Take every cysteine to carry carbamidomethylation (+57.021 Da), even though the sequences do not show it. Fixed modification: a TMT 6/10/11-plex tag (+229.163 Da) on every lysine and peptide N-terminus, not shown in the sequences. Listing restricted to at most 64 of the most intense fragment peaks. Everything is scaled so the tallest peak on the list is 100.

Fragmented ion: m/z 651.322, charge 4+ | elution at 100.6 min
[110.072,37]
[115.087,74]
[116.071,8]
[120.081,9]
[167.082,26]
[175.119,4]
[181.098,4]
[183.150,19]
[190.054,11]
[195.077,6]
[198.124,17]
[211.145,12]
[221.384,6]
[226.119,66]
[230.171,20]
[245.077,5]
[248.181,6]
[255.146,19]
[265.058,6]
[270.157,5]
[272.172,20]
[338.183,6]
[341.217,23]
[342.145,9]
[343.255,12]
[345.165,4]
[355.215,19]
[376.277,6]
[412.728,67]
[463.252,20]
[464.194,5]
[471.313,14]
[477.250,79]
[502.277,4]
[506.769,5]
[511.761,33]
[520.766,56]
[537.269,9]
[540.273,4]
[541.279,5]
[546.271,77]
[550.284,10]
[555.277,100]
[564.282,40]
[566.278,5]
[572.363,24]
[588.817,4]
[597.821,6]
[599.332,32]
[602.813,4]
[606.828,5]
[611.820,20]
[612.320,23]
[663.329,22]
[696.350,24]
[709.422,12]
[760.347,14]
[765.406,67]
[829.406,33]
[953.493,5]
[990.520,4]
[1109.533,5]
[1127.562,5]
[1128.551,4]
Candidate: LQTHDESSLPLPQPS(ph)PFM(ox)PR
Match probability: 0.98
Molecular formula: C109[13C]4H178N28[15N]O37PS; Theoretical neutral mass: 2601.2501 Da; Matched intensity: 65%; Source protein: Regulating synaptic membrane exocytosis protein 1 (Rims1, Q99NE5); Residues: 702-721; Precursor neutral mass: 2601.259 Da; Order not shown by the fragments: L9-Q13, P14-S15, F17-M18
Ion assignments:
175.119: y1
272.172: y2
566.278: y4
663.329: y5
464.194: y7++
343.255: b1
471.313: b2
572.363: b3
709.422: b4
355.215: b4++
412.728: b5++
953.493: b6
477.250: b6++
520.766: b7++
1127.562: b8
564.282: b8++
255.146: y2-NH3
502.277: y4-CH4SO
599.332: y5-CH4SO
829.406: y7-H3PO4
511.761: b7-H2O++
555.277: b8-H2O++
611.820: b9-H2O++
183.150: int(LP-CO)
198.124: int(PQ-CO)
211.145: int(LP)
226.119: int(PQ)
245.077: int(DE)
265.058: int(PS(ph))
110.072: H immonium
120.081: F immonium
230.171: cleaved tag
612.320: b9-H2O++ iso1

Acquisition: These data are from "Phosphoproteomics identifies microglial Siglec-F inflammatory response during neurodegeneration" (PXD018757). The analysed material came from Mus musculus. Recorded for this sample: method: TMT labelled, phosphopeptide enrichment, LC-MS/MS. The proteins underwent trypsin digestion. How were the ions fragmented? By HCD.